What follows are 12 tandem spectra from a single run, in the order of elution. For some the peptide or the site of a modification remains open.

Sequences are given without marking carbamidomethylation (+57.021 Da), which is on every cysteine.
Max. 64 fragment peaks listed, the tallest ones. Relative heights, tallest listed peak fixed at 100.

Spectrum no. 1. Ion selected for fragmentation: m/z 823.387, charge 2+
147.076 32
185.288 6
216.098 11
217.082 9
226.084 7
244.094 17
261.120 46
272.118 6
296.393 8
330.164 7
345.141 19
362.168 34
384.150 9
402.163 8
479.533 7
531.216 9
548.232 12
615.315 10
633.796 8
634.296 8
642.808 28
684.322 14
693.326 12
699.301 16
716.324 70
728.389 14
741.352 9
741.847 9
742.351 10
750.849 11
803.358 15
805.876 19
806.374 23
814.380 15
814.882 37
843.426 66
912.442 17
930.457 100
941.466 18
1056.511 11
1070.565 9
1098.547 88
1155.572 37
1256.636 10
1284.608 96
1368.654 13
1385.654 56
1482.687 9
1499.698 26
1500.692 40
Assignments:
ion	m/z
y1	147.076
y2	261.120
y3	362.168
y5	548.232
y7	716.324
y8	803.358
b3	330.164
b5	615.315
b6	728.389
b7	843.426
b8	930.457
b10	1098.547
b11	1155.572
b12	1284.608
b12^2+	642.808
b13	1385.654
b13^2+	693.326
b14	1499.698
y2-NH3	244.094
y3-NH3	345.141
y7-NH3	699.301
b8-H2O	912.442
b12-H2O^2+	633.796
b12-NH3^2+	634.296
b13-H2O^2+	684.322
b14-NH3	1482.687
b14-H2O^2+	741.352
b14-NH3^2+	741.847
precursor-H2O^2+	814.380
precursor-NH3^2+	814.882
int(TN)	216.098
int(DT)	217.082
int(GETN)	402.163
b14-NH3^2+ isotope	742.351
b14 isotope	1500.692
Peptide: LDTERLDSPAGETNQ, 99%
Molecular formula: C66H108N20O29
Calculated monoisotopic mass: 1644.7591 Da

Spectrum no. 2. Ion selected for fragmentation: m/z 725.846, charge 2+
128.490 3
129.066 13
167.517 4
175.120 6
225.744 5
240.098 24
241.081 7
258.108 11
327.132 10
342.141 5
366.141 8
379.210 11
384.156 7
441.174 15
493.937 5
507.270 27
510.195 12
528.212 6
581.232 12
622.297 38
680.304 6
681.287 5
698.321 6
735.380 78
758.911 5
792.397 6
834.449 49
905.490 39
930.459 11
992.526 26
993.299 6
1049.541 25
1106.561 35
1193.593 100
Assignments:
ion	m/z
y1	175.120
y3	379.210
y4	507.270
y5	622.297
y6	735.380
y7	834.449
y8	905.490
y9	992.526
y10	1049.541
y11	1106.561
y12	1193.593
b2	258.108
b2-H2O	240.098
b2-NH3	241.081
b3-H2O	327.132
b4-H2O	384.156
b5-H2O	441.174
b6-H2O	528.212
Peptide: EQSGGSAVLDQFGR, 99%
Molecular formula: C60H95N19O23
Calculated monoisotopic mass: 1449.6848 Da

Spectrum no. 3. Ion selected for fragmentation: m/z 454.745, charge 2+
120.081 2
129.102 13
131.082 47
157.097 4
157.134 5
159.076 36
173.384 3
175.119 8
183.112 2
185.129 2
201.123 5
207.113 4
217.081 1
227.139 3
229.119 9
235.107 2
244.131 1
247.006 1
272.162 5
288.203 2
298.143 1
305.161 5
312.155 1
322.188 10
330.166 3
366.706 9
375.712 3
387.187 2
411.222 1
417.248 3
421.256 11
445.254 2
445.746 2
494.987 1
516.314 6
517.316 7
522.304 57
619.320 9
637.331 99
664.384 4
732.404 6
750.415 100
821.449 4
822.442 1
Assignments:
ion	m/z
y1	175.119
y2	322.188
y3	421.256
y4	522.304
y5	637.331
y6	750.415
y6^2+	375.712
y7	821.449
b2	159.076
b3	272.162
b4	387.187
y2-NH3	305.161
y5-H2O	619.320
y6-H2O	732.404
y6-H2O^2+	366.706
a2	131.082
int(AL-CO)	157.134
int(TV-H2O)	183.112
int(AL)	185.129
int(TV)	201.123
int(DT)	217.081
int(LD)	229.119
int(LDT-H2O)	312.155
int(LDT)	330.166
Imm-F	120.081
Peptide: SALDTVFR, 99%
Molecular formula: C40H65N11O13
Calculated monoisotopic mass: 907.4763 Da

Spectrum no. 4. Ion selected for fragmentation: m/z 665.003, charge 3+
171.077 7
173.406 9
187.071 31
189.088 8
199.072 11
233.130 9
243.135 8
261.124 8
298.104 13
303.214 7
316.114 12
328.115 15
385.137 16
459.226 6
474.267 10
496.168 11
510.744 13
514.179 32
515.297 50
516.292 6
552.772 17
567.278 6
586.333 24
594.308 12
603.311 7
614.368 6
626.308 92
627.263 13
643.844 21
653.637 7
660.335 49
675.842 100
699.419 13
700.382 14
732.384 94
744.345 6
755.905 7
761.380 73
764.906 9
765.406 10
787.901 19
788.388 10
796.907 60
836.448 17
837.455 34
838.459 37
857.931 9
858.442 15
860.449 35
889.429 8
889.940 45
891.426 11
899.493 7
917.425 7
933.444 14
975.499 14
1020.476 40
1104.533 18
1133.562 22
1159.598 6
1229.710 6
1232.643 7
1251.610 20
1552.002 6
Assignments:
ion	m/z
y4	474.267
y5	603.311
y6	660.335
y7	761.380
y8	860.449
b7	891.426
b8	1020.476
b8^2+	510.744
b9	1133.562
b9^2+	567.278
b10	1232.643
y7-NH3	744.345
Peptide: MLKPEYEEIVTGEAEVR, 90%
Molecular formula: C87H141N21O30S
Calculated monoisotopic mass: 1991.9874 Da

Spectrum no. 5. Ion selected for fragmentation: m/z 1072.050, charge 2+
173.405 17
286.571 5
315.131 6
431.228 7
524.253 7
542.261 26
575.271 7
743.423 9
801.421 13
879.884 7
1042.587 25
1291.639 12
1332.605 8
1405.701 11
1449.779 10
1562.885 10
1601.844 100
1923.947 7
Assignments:
ion	m/z
y7	743.423
y10	1042.587
y13	1405.701
y15	1601.844
y15^2+	801.421
b3	315.131
b6	542.261
b6-H2O	524.253
int(PVFS)	431.228
Peptide: GEQAGVPVFSEPTTPVEVATK, 90%
Molecular formula: C95H151N23O33
Calculated monoisotopic mass: 2142.0845 Da

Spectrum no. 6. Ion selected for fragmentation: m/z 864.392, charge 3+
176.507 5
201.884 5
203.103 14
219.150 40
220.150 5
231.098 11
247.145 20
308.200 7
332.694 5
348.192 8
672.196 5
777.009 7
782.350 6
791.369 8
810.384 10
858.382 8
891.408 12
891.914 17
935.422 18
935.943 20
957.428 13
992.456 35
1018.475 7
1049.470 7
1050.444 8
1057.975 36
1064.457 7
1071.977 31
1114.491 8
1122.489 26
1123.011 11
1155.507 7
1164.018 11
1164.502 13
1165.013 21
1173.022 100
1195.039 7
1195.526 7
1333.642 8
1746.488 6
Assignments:
ion	m/z
y2	203.103
y9	1050.444
y12	1333.642
y15^2+	810.384
y16^2+	891.914
y17^2+	935.422
y18^2+	992.456
y19^2+	1057.975
y20^2+	1122.489
y21^2+	1173.022
y21^3+	782.350
b2	247.145
b3	348.192
b21^2+	1195.039
y19-NH3^2+	1049.470
y21-H2O^2+	1164.018
y21-NH3^2+	1164.502
b18-H2O^2+	1018.475
a2	219.150
precursor-H2O^3+	858.382
int(TE)	231.098
y21-NH3^2+ isotope	1165.013
Peptide: FVTEMNSYAQSLGLHHTHYGDPS, 90%
Molecular formula: C114H163N31O37S
Calculated monoisotopic mass: 2590.1547 Da

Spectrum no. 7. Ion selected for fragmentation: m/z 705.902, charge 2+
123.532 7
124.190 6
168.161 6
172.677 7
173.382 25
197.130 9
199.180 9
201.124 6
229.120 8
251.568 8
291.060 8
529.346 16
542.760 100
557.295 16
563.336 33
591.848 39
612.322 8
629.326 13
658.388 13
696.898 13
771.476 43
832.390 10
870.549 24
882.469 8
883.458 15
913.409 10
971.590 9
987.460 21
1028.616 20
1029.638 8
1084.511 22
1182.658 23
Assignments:
ion	m/z
y4	529.346
y5	658.388
y6	771.476
y7	870.549
y8	971.590
y9	1028.616
y10^2+	563.336
y11^2+	591.848
b2	229.120
b9	882.469
a2	201.124
precursor-H2O^2+	696.898
Peptide: VEGPGTVLEIQLR, 99%
Molecular formula: C62H107N17O20
Calculated monoisotopic mass: 1409.7878 Da

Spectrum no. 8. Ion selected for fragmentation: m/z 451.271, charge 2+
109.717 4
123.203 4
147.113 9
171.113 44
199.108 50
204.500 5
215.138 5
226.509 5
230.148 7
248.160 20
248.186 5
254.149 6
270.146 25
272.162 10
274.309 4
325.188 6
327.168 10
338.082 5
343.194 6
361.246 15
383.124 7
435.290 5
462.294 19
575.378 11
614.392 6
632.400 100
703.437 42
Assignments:
ion	m/z
y1	147.113
y2	248.160
y3	361.246
y4	462.294
y5	575.378
y6	632.400
y7	703.437
b2	199.108
b3	270.146
b4	327.168
y2-H2O	230.148
y6-H2O	614.392
a2	171.113
int(LT)	215.138
int(GLT-H2O)	254.149
int(GLT)	272.162
Peptide: [+27.9949]-GIAGLTITK, 90%
Molecular formula: C40H72N10O13
Calculated monoisotopic mass: 900.5280 Da

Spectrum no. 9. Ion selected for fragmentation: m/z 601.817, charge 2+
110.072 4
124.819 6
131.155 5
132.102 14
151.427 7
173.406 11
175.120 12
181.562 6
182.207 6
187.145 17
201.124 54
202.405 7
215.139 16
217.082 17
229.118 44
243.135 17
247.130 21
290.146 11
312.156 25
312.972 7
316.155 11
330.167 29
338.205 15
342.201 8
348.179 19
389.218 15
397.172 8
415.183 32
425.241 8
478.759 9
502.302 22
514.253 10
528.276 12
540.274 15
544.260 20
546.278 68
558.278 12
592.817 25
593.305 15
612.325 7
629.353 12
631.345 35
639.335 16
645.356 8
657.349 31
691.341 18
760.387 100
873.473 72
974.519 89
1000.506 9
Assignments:
ion	m/z
y1	175.120
y2	290.146
y3	389.218
y4	502.302
y5	631.345
y6	760.387
y7	873.473
y8	974.519
b2	229.118
b3	330.167
y8-H2O^2+	478.759
b3-H2O	312.156
b4-H2O	425.241
a2	201.124
precursor-H2O^2+	592.817
precursor-NH3^2+	593.305
int(LT-CO)	187.145
int(LT)	215.139
int(LE)	243.135
int(ELV)	342.201
Peptide: DLTLEELVDR, 99%
Molecular formula: C51H87N13O20
Calculated monoisotopic mass: 1201.6190 Da

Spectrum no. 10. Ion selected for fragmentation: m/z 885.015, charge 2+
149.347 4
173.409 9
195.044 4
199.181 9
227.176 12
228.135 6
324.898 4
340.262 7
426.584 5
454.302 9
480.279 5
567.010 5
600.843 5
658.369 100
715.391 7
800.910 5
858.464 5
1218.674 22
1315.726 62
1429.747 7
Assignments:
ion	m/z
y4	480.279
y12	1218.674
y13	1315.726
y13^2+	658.369
y14	1429.747
y14^2+	715.391
b2	227.176
b3	340.262
b4	454.302
y12-H2O^2+	600.843
a2	199.181
int(LN)	228.135
Peptide: LILNPPEATLGAVYLGK, 90%
Molecular formula: C83H137N19O23
Calculated monoisotopic mass: 1768.0135 Da

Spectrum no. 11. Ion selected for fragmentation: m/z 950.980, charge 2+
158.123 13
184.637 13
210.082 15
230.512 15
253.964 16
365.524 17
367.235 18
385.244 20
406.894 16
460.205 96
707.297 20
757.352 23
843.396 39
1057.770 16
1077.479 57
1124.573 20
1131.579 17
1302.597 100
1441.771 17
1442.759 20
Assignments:
ion	m/z
y4	460.205
y9	1077.479
y12	1302.597
b4	385.244
b14	1441.771
b4-H2O	367.235
Peptide: AISLLTPGAPLDYEPQSE, 60%; or other, 40%

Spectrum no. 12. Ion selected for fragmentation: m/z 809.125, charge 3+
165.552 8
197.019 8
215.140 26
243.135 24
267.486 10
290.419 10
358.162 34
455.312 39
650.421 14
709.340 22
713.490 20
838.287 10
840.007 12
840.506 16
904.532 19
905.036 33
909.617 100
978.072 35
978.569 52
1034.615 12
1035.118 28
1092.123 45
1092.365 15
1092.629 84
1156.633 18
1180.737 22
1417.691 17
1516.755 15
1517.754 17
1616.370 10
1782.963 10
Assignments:
ion	m/z
y6	713.490
y8	909.617
y8^2+	455.312
y11	1180.737
y15^2+	840.007
y16^2+	904.532
y17^2+	978.072
y18^2+	1034.615
y19^2+	1092.123
y20^2+	1156.633
b2	243.135
b3	358.162
b12	1417.691
b12^2+	709.340
b13	1516.755
a2	215.140
int(PVLNII)	650.421
y15^2+ isotope	840.506
y16^2+ isotope	905.036
y17^2+ isotope	978.569
y18^2+ isotope	1035.118
y19^2+ isotope	1092.629
b13 isotope	1517.754
Peptide: LEDLFEQ[+0.9840]IQKGDVPVLNIILK, 50%; or LEDLFEQIQ[+0.9840]KGDVPVLNIILK, 50%
These differ only in where the modification sits.

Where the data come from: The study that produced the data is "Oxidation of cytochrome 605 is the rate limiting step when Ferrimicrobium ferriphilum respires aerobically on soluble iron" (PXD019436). Species: Ferrimicrobium acidiphilum DSM 19497. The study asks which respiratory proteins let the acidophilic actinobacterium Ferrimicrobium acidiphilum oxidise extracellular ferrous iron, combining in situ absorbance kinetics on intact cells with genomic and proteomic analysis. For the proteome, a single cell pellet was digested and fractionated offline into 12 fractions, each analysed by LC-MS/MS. Recorded for this sample: strain: DSM 19497; material: cells. Digestion of the proteins employed trypsin. Instrument: Orbitrap Fusion (fragmentation by HCD).